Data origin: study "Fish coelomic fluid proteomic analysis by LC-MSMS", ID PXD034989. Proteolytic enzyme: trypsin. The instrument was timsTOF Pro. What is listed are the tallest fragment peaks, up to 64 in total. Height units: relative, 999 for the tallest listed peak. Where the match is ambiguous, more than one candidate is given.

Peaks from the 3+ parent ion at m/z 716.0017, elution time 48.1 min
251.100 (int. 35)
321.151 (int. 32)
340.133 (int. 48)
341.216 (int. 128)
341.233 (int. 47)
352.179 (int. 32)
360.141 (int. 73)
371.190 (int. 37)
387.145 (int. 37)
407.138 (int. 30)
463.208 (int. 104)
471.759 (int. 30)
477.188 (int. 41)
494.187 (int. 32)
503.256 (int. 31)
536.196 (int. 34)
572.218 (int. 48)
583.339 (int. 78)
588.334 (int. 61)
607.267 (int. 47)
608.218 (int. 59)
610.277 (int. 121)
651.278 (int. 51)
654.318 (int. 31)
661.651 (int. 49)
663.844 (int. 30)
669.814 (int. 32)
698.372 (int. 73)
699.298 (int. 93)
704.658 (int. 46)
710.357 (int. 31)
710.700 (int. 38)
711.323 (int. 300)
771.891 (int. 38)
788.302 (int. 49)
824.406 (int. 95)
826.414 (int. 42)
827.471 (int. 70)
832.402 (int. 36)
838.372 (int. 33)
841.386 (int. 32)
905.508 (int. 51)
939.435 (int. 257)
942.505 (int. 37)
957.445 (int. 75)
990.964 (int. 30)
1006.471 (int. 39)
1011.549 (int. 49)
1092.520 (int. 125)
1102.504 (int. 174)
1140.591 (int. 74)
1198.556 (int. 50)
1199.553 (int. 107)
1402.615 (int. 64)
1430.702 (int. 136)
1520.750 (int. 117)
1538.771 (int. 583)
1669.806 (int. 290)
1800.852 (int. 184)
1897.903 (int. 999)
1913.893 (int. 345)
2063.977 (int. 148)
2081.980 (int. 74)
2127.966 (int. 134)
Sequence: MTPM(+15.99)MPDSVEANKDIEPPK 80%; or M(+15.99)TPMMPDSVEANKDIEPPK 10%
These differ only in where the modification sits.
Observed mass: 2144.983 Da
Assigned peaks, assuming the first:
* 341.216 = y3
* 477.188 = b4
* 583.339 = y5
* 608.218 = b5
* 663.844 = y12^2
* 698.372 = y6
* 826.414 = y15-H2O^2
* 957.445 = y17^2
* 1011.549 = y9
* 1140.591 = y10
* 1520.750 = y14-H2O
* 1538.771 = y14
* 1669.806 = y15
* 1913.893 = y17
Probably mixed in: DSQYDLTFQC(+57.02)R (2+), giving y3 463.208, b4 494.187, y4 610.277, y5 711.323, y6 824.406, y7 939.435